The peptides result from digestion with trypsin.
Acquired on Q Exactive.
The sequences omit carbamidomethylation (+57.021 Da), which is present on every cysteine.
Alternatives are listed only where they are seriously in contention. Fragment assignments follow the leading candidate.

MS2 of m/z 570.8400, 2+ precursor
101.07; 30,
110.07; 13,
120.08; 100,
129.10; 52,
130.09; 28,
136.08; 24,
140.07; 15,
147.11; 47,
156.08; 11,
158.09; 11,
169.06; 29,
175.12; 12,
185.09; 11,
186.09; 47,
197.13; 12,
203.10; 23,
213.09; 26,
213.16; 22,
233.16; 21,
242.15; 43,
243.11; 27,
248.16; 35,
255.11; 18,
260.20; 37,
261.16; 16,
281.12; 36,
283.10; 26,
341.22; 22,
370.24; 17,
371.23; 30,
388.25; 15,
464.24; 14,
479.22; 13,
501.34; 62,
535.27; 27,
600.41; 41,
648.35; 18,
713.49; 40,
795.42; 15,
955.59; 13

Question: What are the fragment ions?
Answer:
mz,ion
147.11,y1 +K
260.20,y2 +L
388.25,y3 +Q
501.34,y4 +L
600.41,y5 +V
713.49,y6 +L
955.59,y9 +GGQ
186.09,b2 +AN
243.11,b3 +G
129.10,y1-H2O
130.09,y1-NH3
370.24,y3-H2O
371.23,y3-NH3
169.06,b2-NH3
283.10,b4-NH3
158.09,a2
213.16,int(LV)
242.15,int(QL)
341.22,int(QLV)
101.07,Q immonium

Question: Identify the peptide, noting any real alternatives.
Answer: ANGGQLVLQLK (99%)
Apparently also in the isolation window: ETIFLATDTK, charge 2, m/z 569.80; its peaks: y2 248.16, y4 464.24, y5 535.27, y6 648.35, y7 795.42